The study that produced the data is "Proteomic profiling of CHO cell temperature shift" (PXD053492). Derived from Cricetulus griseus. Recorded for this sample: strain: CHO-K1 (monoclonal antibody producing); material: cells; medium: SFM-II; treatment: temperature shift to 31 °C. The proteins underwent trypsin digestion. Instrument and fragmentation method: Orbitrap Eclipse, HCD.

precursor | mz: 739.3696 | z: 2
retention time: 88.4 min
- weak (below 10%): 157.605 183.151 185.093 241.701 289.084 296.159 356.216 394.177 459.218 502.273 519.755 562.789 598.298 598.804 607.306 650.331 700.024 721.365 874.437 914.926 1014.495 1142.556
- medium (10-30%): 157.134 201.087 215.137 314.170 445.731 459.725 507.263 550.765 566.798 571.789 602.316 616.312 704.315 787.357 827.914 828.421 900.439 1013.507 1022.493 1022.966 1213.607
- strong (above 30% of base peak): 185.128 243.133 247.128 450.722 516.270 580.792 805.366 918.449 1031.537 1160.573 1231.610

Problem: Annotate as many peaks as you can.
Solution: y2 +LD at 247.13; b5 at 459.22; b8 +SGT at 704.32; b9 +T at 805.37; b10 +L at 918.45; b10^2+ at 459.73; b11 +L at 1031.54; b11^2+ at 516.27; b12 +E at 1160.57; b12^2+ at 580.79; b13 +A at 1231.61; b13^2+ at 616.31; b9-H2O at 787.36; b9-H2O^2+ at 394.18; b10-H2O at 900.44; b10-H2O^2+ at 450.72; b11-H2O^2+ at 507.26; b12-H2O at 1142.56; b12-H2O^2+ at 571.79; b13-H2O at 1213.61; b13-H2O^2+ at 607.31; internal AL-CO at 157.13; internal AL at 185.13; internal EA at 201.09; internal TL at 215.14; internal LE at 243.13; internal LEA-H2O at 296.16; internal LEA at 314.17; internal LLE at 356.22

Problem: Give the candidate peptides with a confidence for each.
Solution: KDGSASGTTLLEALD - 99%

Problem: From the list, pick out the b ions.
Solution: b5, b8, b9, b10, b11, b12 and b13.

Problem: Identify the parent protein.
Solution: Elongation factor 1-alpha 1 (EEF1A1, P62629), residues 219 to 233 (not unique: other genes encoding it, 6).